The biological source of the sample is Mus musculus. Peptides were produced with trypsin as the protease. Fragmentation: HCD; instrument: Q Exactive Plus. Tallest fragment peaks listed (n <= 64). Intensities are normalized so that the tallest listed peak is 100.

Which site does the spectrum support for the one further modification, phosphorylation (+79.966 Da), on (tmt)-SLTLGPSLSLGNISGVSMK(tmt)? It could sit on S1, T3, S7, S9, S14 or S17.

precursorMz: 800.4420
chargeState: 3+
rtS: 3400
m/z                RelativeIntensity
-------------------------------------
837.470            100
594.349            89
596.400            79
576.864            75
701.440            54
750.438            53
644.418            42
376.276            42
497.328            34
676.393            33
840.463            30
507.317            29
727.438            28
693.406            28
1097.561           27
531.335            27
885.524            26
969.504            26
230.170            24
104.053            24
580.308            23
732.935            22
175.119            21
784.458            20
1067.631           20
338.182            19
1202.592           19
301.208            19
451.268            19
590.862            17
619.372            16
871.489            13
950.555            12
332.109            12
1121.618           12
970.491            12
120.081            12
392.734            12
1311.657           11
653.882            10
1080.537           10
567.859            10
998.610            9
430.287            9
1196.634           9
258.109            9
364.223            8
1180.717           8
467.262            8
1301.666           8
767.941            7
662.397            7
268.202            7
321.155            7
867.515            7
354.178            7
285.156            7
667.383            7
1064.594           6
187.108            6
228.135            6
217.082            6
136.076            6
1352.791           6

The observation of b7 at 885.524 and b8 at 998.610 is consistent with S9 and inconsistent with S7. On the basis of y6 at 837.470, y7 at 950.555 and y9 at 1121.618, the site that fits is S9, not S14. Take b3 at 531.335, b4 at 644.418 and b5 at 701.440: this evidence fits S9 and not T3. The modified residue is S9: (tmt)-SLTLGPSLS(ph)LGNISGVSMK(tmt).

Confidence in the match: very high, 99%
Fragment annotation:
y1 376.276
y2 507.317
y3 594.349
y5 750.438
y6 837.470
y7 950.555
y8 1064.594
y9 1121.618
b2 430.287
b3 531.335
b4 644.418
b5 701.440
b7 885.524
b8 998.610
y4-NH3 676.393
b7-H2O 867.515
b9-H3PO4 1067.631
b10-H3PO4 1180.717
VS internal 187.108
NI internal 228.135
LGN internal 285.156
imm. M 104.053
cleaved tag 230.170
Probable co-eluting peptide: (tmt)-APVVMGSSEDVQEFLEIYR (3+), giving y1 175.119, y2 338.182, y3 451.268, b3 497.328, y4 580.308, b4 596.400, b5 727.438, b6 784.458, y6 840.463, b7 871.489, y7 969.504, y8 1097.561, y9 1196.634, b10 1202.592, b11 1301.666, y10 1311.657